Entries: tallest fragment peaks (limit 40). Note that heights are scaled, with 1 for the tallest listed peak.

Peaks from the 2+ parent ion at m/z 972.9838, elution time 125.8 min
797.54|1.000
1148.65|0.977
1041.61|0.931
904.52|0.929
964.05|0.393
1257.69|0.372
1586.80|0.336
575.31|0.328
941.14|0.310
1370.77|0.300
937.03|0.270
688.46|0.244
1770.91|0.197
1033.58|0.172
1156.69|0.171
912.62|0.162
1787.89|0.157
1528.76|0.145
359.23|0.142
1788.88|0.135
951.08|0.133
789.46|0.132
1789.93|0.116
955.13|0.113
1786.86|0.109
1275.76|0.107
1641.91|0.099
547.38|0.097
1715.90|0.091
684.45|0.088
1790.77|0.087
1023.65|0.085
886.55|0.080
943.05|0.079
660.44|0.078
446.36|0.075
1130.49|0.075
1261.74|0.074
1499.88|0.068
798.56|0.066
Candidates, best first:
* (tmt)-ESEITDEDID(-h2o)GILER - 85%
* anything else - 15%
Mods: a TMT 6/10/11-plex tag on the N-terminus and dehydration on D10; Matched intensity: 82%; Taxon: Homo sapiens; Neutral mass: 1943.953 Da; Stretches of unproven order: D10-I12
Identified fragments:
797.54 → y7
1148.65 → b8
1041.61 → y9
904.52 → b6
964.05 → precursor-H2O²⁺
1257.69 → y11
1586.80 → y14
575.31 → b3
1370.77 → y12
688.46 → b4
1770.91 → b14
1033.58 → b7
1156.69 → y10
912.62 → y8
1528.76 → b12
359.23 → b1
789.46 → b5
1641.91 → b13
547.38 → a3
684.45 → y6
1023.65 → y9-H2O
886.55 → b6-H2O
660.44 → a4
446.36 → b2
1130.49 → b8-H2O
1261.74 → b9
1499.88 → y13
798.56 → y7 M+1

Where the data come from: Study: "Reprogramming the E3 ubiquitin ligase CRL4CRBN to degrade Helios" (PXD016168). Sample source (organism): Homo sapiens. Recorded for this sample: run type: fraction series; strain: Jurkat; material: cells; health: T-cell acute lymphoblastic leukemia cell line; time: 4 hours; tmt channels: vehicle (DMSO) x3, ALV1 1 µM, ALV2 1 µM; fraction: 13. Peptides were produced with trypsin as the protease. Spectra were recorded on Orbitrap Fusion Lumos using CID fragmentation. Fragment m/z values are accurate only to about 0.5.